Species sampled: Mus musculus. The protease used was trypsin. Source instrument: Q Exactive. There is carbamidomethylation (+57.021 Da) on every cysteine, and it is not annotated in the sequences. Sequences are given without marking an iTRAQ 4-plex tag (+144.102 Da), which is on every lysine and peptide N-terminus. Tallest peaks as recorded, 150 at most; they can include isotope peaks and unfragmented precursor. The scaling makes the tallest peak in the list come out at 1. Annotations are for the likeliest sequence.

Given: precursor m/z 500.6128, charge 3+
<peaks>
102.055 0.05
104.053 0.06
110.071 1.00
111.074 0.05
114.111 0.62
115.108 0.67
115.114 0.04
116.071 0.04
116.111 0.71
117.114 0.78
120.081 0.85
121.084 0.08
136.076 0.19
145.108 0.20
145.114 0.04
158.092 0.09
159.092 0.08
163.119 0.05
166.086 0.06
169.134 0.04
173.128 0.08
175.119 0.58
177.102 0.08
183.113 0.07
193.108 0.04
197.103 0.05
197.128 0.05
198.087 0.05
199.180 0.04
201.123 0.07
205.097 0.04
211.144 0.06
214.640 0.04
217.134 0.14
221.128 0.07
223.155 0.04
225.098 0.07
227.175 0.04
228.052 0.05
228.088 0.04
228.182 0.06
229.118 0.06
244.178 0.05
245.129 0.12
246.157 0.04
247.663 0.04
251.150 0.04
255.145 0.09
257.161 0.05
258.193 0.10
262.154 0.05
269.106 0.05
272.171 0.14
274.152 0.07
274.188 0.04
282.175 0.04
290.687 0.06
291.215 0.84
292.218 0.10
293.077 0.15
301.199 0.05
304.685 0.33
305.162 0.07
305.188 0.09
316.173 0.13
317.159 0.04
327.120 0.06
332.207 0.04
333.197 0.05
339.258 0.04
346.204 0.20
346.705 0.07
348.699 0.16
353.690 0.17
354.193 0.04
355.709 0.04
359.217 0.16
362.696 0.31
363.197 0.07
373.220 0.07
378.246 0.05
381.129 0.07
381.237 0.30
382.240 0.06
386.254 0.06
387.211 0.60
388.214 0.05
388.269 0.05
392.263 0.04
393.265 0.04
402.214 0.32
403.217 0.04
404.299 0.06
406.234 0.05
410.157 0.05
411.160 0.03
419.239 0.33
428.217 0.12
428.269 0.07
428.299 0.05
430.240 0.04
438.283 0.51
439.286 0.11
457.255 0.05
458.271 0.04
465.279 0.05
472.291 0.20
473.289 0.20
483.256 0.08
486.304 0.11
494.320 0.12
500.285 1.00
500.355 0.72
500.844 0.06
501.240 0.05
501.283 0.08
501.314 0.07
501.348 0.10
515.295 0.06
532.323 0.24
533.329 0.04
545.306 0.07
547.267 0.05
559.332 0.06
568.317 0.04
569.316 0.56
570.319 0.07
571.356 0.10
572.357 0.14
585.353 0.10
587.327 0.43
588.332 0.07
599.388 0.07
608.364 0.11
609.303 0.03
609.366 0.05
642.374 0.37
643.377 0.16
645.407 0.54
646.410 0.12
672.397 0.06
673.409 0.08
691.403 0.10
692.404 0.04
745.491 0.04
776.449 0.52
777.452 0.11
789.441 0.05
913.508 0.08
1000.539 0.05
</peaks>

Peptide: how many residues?
Peptide length = 13 residues.

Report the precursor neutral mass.
1498.817 Da [(m/z − 1.00728) × 3].

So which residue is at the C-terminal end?
R = arginine.

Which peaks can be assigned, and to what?
imm M	104.053
imm H	110.071
imm H isotope	111.074
tag reporter	114.111
tag reporter	115.108
tag reporter	115.114
tag reporter	116.111
tag reporter	117.114
imm F	120.081
imm F isotope	121.084
whole tag	145.108
y1-NH3	158.092
int IS-CO	173.128
y1	175.119
int IS-H2O	183.113
int SH-CO	197.103
int LL-CO	199.180
int IS	201.123
int LP	211.144
int PF-CO	217.134
int SH	225.098
int LL	227.175
int PF	245.129
int HM	269.106
y2-NH3	305.162
b3	316.173
b7-H2O++	353.690
b7-H2O++ isotope	354.193
a4	359.217
b7++	362.696
b7++ isotope	363.197
b4	387.211
b4 isotope	388.214
y3-NH3	402.214
y3-NH3 isotope	403.217
y3	419.239
b8++	428.217
y7++	457.255
y4-NH3	515.295
y4	532.323
y4 isotope	533.329
a6	559.332
b6-H2O	569.316
b6-H2O isotope	570.319
b6	587.327
b6 isotope	588.332
y5	645.407
y5 isotope	646.410
y6	776.449
y6 isotope	777.452
y7	913.508
y8	1000.539

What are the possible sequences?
{"GGGAISHMLLPFR": 0.99}

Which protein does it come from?
Epimerase family protein SDR39U1 (Sdr39u1, Q5M8N4), residues 164 to 176.